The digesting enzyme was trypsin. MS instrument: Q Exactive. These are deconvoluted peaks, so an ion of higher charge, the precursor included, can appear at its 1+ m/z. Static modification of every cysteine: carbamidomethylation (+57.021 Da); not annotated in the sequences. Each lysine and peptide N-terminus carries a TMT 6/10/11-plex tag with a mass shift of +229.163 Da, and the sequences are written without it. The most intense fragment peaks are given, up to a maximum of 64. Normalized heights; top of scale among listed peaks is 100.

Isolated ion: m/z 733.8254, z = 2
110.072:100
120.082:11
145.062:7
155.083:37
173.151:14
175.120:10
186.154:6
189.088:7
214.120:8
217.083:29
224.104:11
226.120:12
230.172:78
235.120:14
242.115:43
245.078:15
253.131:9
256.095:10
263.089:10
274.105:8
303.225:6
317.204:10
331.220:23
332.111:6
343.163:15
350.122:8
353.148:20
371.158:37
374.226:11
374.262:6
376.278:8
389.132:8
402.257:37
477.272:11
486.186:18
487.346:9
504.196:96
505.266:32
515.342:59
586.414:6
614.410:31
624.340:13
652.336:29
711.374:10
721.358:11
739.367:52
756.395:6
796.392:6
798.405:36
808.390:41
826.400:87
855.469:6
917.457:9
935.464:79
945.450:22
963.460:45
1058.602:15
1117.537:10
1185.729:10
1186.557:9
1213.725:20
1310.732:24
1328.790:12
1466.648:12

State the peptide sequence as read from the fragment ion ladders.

From precursor m/z 733.8254 and charge 2+, the neutral mass comes to 1465.636 Da.

In the y series, reading runs from the C-terminus and begins at water plus a proton (19.018):
y2 263.089: +244.071 = maybe D + E, or M(+15.99) + P; order not shown
y3 350.122: +87.033 = S
y5 504.196: +154.074 = maybe G + P; order not shown
Step from the last y ion to MH+: 962.45 = an open gap

b series (read from the N-terminus; start 1.007, a proton):
b1 317.204: +316.197 = S with the terminal +229.16
b2 374.226: +57.022 = G
b3 505.266: +131.040 = M
b4 652.336: +147.070 = F
b5 739.367: +87.031 = S
b6 826.400: +87.033 = S
b7 963.460: +137.060 = H
b9 1117.537: +154.077 = maybe G + P; order not shown
The whole peptide (MH+ - H2O) lies 331.10 above the last b ion, matching an open gap

The steps fix SGMFSSH[154.077]S[244.071], where a mass stands for residues that they leave open.

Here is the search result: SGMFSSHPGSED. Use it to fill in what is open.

Gap 154.077 -> PG (154.074)
Gap 244.071 -> ED (244.070)
Peptide mass: 1465.635 Da (calculated).

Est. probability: 0.99
Interpreted peaks: H immonium at 110.072 | y5 at 504.196 | b6 at 826.400 | a7 at 935.464 | cleaved tag at 230.172 | b5 at 739.367 | b7 at 963.460 | int PGS at 242.115 | b6-H2O at 808.390 | int PG at 155.083 | int PGSE at 371.158 | a6 at 798.405 | b3 at 505.266 | int SE at 217.083 | b4 at 652.336 | b7-H2O at 945.450 | y5-H2O at 486.186 | y2-H2O at 245.078 | int HP at 235.120 | a4 at 624.340 | p at 1466.648 | b5-H2O at 721.358 | int PGS-H2O at 224.104 | a3 at 477.272 | F immonium at 120.082 | b2 at 374.226 | b9 at 1117.537 | int GSE-H2O at 256.095 | a5 at 711.374 | b1 at 317.204 | y2 at 263.089 | b10-H2O at 1186.557 | y3 at 350.122 | int GSE at 274.105 | y4-H2O at 389.132 | int SE-CO at 189.088 | int GS at 145.062 | y3-H2O at 332.111